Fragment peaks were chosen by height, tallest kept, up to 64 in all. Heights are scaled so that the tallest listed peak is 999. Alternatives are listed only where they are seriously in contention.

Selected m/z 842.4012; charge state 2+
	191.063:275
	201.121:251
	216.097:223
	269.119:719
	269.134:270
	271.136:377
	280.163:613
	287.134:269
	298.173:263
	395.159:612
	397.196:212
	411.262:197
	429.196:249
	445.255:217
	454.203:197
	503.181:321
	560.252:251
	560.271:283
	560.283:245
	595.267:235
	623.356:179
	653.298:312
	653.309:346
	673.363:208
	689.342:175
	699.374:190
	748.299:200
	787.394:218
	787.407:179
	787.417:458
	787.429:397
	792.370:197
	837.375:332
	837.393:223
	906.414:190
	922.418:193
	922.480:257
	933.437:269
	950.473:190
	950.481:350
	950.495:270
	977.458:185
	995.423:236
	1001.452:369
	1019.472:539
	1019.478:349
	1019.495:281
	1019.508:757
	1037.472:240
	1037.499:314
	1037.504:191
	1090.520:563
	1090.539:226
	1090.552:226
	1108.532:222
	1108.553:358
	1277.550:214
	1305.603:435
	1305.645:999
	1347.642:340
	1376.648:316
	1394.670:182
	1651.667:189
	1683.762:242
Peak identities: 1090.520 b10-H2O+ | 1305.603 b12-H2O+ | 1019.478 b9-H2O+ | 1376.648 b13-H2O+ | 1037.499 b9+ | 191.063 y2+ | 933.437 b8-NH3+ | 922.480 a8+ | 1108.532 b10+ | 787.394 b7+ | 673.363 b6+ | 411.262 b4+ | 950.473 b8+ | 1394.670 b13+
Possible peptides:
  IPTVFDNYSAQSAVDG	0.99
Calculated mass: 1682.7788 Da; Precursor mass error: +5.4 ppm; Explained intensity: 20%; Cleavages seen: 8 of 15; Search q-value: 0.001; Protein: Rho-related GTP-binding protein RhoG (RHOG, P84095); Position in protein: 33-48; Species: Homo sapiens; Precursor neutral mass: 1682.788 Da; Order taken from the database: I1-V4, F5-D6, Q11-A13, D15-G16

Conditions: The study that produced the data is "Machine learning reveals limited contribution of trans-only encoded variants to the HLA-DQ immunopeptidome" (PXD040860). This one is from Homo sapiens. The sample: run type: fraction series; strain: IHW09100; material: HLA-homozygous B lymphoblastoid cells; medium: RPMI with 15% fetal bovine serum and sodium pyruvate; extract: HLA-DQ-bound peptides (SPVL3 antibody affinity eluate); fraction: RP-HPLC fraction 22. Data were acquired on peptides that had not been treated with a protease. What were the spectra measured on? TripleTOF 5600.